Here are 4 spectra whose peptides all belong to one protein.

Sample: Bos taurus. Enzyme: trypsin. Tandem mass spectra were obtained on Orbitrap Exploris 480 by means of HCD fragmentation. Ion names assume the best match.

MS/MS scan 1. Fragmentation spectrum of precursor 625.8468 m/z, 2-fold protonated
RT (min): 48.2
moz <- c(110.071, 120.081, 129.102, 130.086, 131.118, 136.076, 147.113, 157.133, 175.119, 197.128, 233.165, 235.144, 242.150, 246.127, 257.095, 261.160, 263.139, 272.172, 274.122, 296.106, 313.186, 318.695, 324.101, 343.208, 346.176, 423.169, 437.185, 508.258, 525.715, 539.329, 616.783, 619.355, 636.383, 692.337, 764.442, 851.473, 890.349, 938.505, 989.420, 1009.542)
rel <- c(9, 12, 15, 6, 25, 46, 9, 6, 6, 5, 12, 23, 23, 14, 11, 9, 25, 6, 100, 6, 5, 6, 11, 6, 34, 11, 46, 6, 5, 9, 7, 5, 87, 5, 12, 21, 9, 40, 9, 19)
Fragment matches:
175.119 y_1 +R
272.172 y_2 +P
343.208 y_3 +A
539.329 y_5 +PV
636.383 y_6 +P
318.695 y_6++
764.442 y_7 +Q
851.473 y_8 +S
938.505 y_9 +S
1009.542 y_10 +A
242.150 b_3 +AGL
313.186 b_4 +A
619.355 y_6-NH3
Best match: AGLASSQPPVAPR - firm, 99%

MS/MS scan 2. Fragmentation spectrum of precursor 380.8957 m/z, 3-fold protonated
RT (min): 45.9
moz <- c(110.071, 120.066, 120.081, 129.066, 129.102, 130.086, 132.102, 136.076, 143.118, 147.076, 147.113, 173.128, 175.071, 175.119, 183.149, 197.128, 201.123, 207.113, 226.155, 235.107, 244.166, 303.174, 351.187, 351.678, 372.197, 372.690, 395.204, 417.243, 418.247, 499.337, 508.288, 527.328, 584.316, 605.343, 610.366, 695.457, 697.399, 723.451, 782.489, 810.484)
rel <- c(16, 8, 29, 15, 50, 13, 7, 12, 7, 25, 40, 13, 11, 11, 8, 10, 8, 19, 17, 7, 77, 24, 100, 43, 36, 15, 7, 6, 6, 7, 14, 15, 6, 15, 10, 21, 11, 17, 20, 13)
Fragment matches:
147.113 y_1 +K
244.166 y_2 +P
527.328 y_10++
175.071 b_2 +SS
584.316 b_6
129.102 y_1-H2O
130.086 y_1-NH3
226.155 y_2-H2O
207.113 b_4-NH3++
147.076 a_2
Best match: SSVRPGVTIPK - firm, 99%

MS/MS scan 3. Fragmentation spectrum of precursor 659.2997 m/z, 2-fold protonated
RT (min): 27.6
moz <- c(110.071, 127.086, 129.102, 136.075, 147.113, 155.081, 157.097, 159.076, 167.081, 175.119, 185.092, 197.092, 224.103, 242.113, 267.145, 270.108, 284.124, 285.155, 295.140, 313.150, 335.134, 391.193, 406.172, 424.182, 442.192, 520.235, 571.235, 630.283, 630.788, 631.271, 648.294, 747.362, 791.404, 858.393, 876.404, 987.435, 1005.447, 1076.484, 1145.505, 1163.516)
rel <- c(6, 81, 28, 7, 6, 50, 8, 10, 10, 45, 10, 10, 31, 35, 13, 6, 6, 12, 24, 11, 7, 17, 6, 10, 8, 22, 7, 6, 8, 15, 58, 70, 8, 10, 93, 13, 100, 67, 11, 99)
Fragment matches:
175.119 y_1 +R
391.193 y_3 +TD
520.235 y_4 +E
648.294 y_5 +Q
747.362 y_6 +V
876.404 y_7 +E
1005.447 y_8 +E
1076.484 y_9 +A
1163.516 y_10 +S
630.788 y_11++ +P
155.081 b_2 +GP
242.113 b_3 +S
313.150 b_4 +A
442.192 b_5 +E
571.235 b_6 +E
630.283 y_5-H2O
631.271 y_5-NH3
858.393 y_7-H2O
987.435 y_8-H2O
1145.505 y_10-H2O
224.103 b_3-H2O
295.140 b_4-H2O
424.182 b_5-H2O
127.086 a_2
285.155 a_4
157.097 int(PS-CO)
159.076 int(SA)
167.081 int(PS-H2O)
185.092 int(PS)
Best match: GPSAEEVQETDR - firm, 99%

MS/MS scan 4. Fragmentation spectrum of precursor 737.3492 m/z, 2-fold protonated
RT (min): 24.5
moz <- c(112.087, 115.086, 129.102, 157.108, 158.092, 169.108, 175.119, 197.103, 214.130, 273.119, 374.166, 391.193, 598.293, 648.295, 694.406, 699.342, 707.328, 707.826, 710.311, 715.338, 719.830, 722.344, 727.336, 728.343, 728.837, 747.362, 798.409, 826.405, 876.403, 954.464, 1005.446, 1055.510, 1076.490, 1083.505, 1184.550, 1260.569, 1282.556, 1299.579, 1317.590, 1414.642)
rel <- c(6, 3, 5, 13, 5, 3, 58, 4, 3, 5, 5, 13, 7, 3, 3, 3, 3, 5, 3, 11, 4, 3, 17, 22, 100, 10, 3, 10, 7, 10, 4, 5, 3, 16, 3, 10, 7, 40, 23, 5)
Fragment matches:
175.119 y_1 +R
391.193 y_3 +TD
648.295 y_5 +QE
747.362 y_6 +V
876.403 y_7 +E
1005.446 y_8 +E
1076.490 y_9 +A
1260.569 y_11 +PS
1317.590 y_12 +G
214.130 b_2 +RG
598.293 b_6
727.336 b_7 +E
826.405 b_8 +V
954.464 b_9 +Q
1083.505 b_10 +E
1184.550 b_11 +T
1299.579 b_12 +D
157.108 y_1-H2O
158.092 y_1-NH3
273.119 y_2-NH3
374.166 y_3-NH3
197.103 b_2-NH3
710.311 b_7-NH3
1282.556 b_12-NH3
699.342 a_7
798.409 a_8
1055.510 a_10
728.343 precursor-H2O++
728.837 precursor-NH3++
112.087 Imm-R-NH3
Best match: RGPSAEEVQETDR - firm, 99%

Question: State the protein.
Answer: Ankyrin repeat domain 33B (ANKRD33B, E1BQ20).

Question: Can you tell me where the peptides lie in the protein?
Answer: RGPSAEEVQETDR (107-119), GPSAEEVQETDR (108-119), AGLASSQPPVAPR (385-397), SSVRPGVTIPK (410-420).

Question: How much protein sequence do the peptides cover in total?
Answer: 37 of 488 residues covered (8%).